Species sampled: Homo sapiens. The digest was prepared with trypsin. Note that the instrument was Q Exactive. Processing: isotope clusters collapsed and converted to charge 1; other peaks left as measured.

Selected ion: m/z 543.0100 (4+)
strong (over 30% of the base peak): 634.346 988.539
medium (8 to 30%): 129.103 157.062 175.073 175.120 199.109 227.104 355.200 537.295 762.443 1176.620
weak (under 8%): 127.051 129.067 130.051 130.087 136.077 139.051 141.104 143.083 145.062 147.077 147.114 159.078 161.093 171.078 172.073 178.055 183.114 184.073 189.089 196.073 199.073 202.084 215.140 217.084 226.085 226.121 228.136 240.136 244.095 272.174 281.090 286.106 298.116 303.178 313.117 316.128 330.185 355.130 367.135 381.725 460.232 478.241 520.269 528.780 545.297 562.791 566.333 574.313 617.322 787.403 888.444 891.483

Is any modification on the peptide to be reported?
Nope.

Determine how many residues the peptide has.
22 residues in total.

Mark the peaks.
127.051 = internal GS-H2O; 145.062 = internal GS; 147.077 = internal SS-CO; 157.062 = internal SS-H2O; 161.093 = internal ST-CO; 171.078 = internal ST-H2O; 172.073 = b_3; 175.073 = internal SS; 175.120 = y_1; 184.073 = internal GGS-H2O; 189.089 = internal ST; 199.073 = internal SE-H2O; 199.109 = internal TP; 202.084 = internal GGS; 217.084 = internal SE; 227.104 = internal PE; 298.116 = b_5-H2O; 303.178 = y_2; 316.128 = b_5; 330.185 = y_8+++; 355.200 = internal PEK; 381.725 = y_6++; 460.232 = internal PPHQ; 520.269 = y_4-NH3; 537.295 = y_4; 545.297 = y_9++; 617.322 = y_5-NH3; 634.346 = y_5; 762.443 = y_6; 891.483 = y_7; 988.539 = y_8; 1176.620 = y_10

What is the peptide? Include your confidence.
GGGGSSSSSSELSTPEKPPHQR, firm, 99%

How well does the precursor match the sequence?
+0.7 ppm, based on a calculated m/z of 543.0096.